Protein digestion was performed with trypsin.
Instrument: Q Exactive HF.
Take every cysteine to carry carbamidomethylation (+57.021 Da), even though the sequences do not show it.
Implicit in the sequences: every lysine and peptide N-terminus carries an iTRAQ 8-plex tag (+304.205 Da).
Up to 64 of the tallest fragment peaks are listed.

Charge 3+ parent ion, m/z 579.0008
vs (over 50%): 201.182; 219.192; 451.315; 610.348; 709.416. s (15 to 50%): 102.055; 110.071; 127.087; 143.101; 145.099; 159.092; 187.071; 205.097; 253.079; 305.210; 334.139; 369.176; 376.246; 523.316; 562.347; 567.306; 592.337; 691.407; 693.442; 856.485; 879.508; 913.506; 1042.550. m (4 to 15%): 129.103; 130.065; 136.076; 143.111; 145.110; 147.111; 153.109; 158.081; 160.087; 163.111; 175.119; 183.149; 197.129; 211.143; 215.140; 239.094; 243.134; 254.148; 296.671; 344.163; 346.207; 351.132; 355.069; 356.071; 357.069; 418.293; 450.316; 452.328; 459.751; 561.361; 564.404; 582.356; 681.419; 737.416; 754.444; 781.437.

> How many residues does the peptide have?
Number of residues: 10.

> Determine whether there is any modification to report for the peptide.
No, none.

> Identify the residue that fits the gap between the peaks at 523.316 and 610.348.
That is a gap of 87.032, so it matches serine (S) (residue mass 87.032).

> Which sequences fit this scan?
AFSVFGELEK
Confidence in the match: near certain

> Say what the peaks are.
y1 = 451.32 | y3 = 693.44 | y5 = 879.51 | b1 = 376.25 | b2 = 523.32 | b3 = 610.35 | b4 = 709.42 | b5 = 856.49 | b6 = 913.51 | b7 = 1042.55 | y2-H2O = 562.35 | b3-H2O = 592.34 | b4-H2O = 691.41 | a3 = 582.36 | a4 = 681.42 | internal GE = 187.07 | internal FG = 205.10 | internal EL-CO = 215.14 | internal EL = 243.13 | internal FGE = 334.14 | immonium E = 102.06 | intact tag = 305.21

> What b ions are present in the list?
b1, b2, b3, b4, b5, b6 and b7.